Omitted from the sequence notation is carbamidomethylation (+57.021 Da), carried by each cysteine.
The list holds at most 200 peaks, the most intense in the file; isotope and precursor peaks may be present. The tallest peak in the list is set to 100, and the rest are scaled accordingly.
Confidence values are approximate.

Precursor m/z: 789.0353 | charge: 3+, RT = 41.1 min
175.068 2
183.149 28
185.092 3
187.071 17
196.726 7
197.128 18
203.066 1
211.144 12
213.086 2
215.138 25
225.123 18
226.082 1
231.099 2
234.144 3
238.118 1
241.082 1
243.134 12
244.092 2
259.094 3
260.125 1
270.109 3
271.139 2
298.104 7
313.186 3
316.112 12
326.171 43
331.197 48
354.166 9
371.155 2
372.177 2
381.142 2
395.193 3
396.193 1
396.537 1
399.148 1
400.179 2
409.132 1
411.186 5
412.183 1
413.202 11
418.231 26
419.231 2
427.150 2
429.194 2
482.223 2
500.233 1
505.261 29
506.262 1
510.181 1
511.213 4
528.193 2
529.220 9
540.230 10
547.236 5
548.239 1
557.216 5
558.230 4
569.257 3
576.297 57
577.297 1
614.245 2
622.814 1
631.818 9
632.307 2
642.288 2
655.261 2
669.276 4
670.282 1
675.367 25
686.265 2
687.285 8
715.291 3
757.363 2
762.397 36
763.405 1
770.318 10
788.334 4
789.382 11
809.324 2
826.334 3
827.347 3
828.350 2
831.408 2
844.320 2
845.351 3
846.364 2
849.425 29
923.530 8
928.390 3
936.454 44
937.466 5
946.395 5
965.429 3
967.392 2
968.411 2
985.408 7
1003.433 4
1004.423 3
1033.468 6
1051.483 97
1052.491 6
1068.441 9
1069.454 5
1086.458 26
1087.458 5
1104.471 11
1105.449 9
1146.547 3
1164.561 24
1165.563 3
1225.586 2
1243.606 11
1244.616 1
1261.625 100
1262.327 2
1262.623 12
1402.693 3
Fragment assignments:
y2	234.14
y3	331.20
y4	418.23
y5	505.26
y6	576.30
y7	675.37
y8	762.40
y9	849.43
y10	936.45
y11	1051.48
y12	1164.56
y13	1261.63
b2	243.13
b3	372.18
b4	429.19
b5	558.23
b6	687.29
b8	845.35
b9	946.40
b10	1003.43
b11	1104.47
y3-H2O	313.19
y9-H2O	831.41
y11-H2O	1033.47
y12-H2O	1146.55
y13-H2O	1243.61
y13-NH3 2+	622.81
y15-NH3	1402.69
b2-H2O	225.12
b3-H2O	354.17
b4-H2O	411.19
b5-H2O	540.23
b6-H2O	669.28
b7-H2O	770.32
b8-H2O	827.35
b9-H2O	928.39
b10-H2O	985.41
b11-H2O	1086.46
a2	215.14
internal-PL-CO	183.15
internal-SP	185.09
internal-EG	187.07
internal-DS	203.07
internal-PL	211.14
internal-ET-H2O	213.09
internal-ET	231.10
internal-EE-H2O	241.08
internal-EE	259.09
internal-TGT	260.13
internal-EGE-H2O	298.10
internal-EGE	316.11
internal-PLD	326.17
internal-PLDS	413.20
internal-PLDSS	500.23
y4 M+1	419.23
y5 M+1	506.26
y6 M+1	577.30
b6-H2O M+1	670.28
y8 M+1	763.41
b8-H2O M+1	828.35
y10 M+1	937.47
y11 M+1	1052.49
b11-H2O M+1	1087.46
y12 M+1	1165.56
y13-H2O M+1	1244.62
y13 M+1	1262.62
Matches: {"ELEGEETGTGTPLDSSSVASSPSK": "confident"}
Theoretical neutral mass: 2364.0816 Da
Matched intensity: 84%
Cleavages seen: 20 of 23
Protein match: Translocation protein sec66 (SMACR_04338, A0A8S9A2L2)
Residues: 197-220
Organism: Sordaria macrospora
Measured neutral mass: 2364.084 Da
Order not shown by the fragments: E1-L2, T7-G8, S23-K24

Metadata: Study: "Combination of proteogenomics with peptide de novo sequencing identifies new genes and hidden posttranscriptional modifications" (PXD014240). This sample is of Sordaria macrospora origin. Sample conditions: strain: R19027 (wild type); genotype: wild type; genome: PRJNA391581; material: mycelium; time: 7 days; medium: BMM liquid medium; method: trypsin digestion, pH 8. Proteolytic enzyme: trypsin.